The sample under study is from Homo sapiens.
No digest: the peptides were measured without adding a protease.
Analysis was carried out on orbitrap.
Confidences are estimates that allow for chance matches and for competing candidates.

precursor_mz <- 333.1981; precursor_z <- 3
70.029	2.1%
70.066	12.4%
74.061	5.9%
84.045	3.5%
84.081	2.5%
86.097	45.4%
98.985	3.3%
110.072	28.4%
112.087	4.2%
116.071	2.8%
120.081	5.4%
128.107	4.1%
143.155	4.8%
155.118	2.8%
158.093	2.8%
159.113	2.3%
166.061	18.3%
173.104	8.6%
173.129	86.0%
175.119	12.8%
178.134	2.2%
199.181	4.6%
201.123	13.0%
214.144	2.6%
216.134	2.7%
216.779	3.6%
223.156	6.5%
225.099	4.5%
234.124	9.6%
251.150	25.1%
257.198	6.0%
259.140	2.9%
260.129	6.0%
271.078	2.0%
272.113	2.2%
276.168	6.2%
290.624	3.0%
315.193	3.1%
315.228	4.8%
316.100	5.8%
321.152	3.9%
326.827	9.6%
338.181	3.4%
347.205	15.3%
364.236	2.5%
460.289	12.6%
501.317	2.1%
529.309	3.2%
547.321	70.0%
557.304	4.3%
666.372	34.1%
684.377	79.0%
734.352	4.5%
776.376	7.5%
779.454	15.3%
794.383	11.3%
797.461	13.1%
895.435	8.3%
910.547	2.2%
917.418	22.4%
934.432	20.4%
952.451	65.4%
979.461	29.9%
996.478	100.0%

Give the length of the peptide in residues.
Residues: 9.

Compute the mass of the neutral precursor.
(m/z − 1.00728) × 3 = 996.572 Da.

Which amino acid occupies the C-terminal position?
R = arginine.

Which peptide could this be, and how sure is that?
SLIHSIATR
Assignment confidence: 99%

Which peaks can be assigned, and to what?
173.13,a2
684.38,y6
547.32,y5
86.10,imm(L/I)
666.37,y6-H2O
110.07,imm(H)
251.15,internal IH
779.45,y7-H2O
347.21,y3
797.46,y7
201.12,b2
175.12,y1
460.29,y4
223.16,internal IH-CO
276.17,y2
74.06,imm(T)
225.10,internal HS
112.09,imm(R-NH3)
338.18,internal IHS
529.31,y5-H2O
259.14,y2-NH3
158.09,y1-NH3
364.24,internal LIH
910.55,y8